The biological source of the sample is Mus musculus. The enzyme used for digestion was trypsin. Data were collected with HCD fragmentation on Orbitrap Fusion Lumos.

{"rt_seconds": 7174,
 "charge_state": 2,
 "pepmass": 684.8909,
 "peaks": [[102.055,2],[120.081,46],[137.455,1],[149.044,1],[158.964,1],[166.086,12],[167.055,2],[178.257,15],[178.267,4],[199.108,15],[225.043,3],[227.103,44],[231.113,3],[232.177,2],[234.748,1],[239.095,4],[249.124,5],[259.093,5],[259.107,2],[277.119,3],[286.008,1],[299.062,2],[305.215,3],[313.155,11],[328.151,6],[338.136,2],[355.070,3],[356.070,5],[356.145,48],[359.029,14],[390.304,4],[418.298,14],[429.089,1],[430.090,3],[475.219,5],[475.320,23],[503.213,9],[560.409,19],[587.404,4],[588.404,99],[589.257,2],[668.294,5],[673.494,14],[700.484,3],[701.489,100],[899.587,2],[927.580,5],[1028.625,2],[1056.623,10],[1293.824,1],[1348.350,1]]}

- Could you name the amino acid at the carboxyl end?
  F (phenylalanine).

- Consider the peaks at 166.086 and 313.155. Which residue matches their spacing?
  The observed gap, 147.069, agrees with the residue mass of phenylalanine (F), 147.068.

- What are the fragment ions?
  166.086 (y1 +F), 313.155 (y2 +F), 668.294 (y5 +PEE), 418.298 (b1 +[TMTpro]-L), 475.320 (b2 +G), 588.404 (b3 +L), 701.489 (b4 +I), 927.580 (b6 +PE), 1056.623 (b7 +E), 390.304 (a1), 560.409 (a3), 673.494 (a4), 899.587 (a6), 1028.625 (a7), 199.108 (int(PE-28)), 227.103 (int(PE)), 249.124 (int(EF-28)), 259.093 (int(EE)), 259.107 (int(EF-18)), 277.119 (int(EF)), 338.136 (int(PEE-18)), 356.145 (int(PEE)), 503.213 (int(PEEF)), 102.055 (immonium E), 120.081 (immonium F), 305.215 (tag ion)

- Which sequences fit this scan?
  [TMTpro]-LGLIPEEFF [0.99]

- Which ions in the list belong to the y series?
  y1, y2 and y5.

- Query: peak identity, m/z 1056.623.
  The identity of the m/z 1056.623 peak is b7: the first 7 residues (LGLIPEE), charge 1+.

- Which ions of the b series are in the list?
  b1, b2, b3, b4, b6 and b7.